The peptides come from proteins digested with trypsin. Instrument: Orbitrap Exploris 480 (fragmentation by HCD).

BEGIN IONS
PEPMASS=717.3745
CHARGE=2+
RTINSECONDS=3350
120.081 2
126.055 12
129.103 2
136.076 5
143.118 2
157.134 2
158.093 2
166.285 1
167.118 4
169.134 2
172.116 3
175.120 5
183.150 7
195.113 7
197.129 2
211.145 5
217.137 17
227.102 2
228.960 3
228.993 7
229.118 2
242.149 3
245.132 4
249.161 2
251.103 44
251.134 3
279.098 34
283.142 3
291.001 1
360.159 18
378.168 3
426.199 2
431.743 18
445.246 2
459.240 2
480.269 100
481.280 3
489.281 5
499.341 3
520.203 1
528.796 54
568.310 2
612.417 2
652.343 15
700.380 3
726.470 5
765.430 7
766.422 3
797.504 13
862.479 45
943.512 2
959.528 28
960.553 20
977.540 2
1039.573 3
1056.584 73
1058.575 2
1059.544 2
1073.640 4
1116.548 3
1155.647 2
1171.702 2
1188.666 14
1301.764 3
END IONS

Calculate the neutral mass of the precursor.
First m/z − 1.00728, then × 2: 1432.734 Da.

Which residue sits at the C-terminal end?
Residue: arginine (R).

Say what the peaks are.
136.076: imm. Y
158.093: y1-NH3
167.118: internal PP-CO
169.134: internal VP-CO
175.120: y1
183.150: internal PI-CO
195.113: internal PP
197.129: internal VP
211.145: internal PI
251.103: a2
279.098: b2
360.159: b3-H2O
378.168: b3
431.743: y8 2+
480.269: y9 2+
489.281: y5
528.796: y10 2+
568.310: internal PPPIY
652.343: y6
765.430: y7
862.479: y8
959.528: y9
1056.584: y10
1155.647: y11

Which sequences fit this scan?
  DYVPPPIYSGGLR | very high, 99%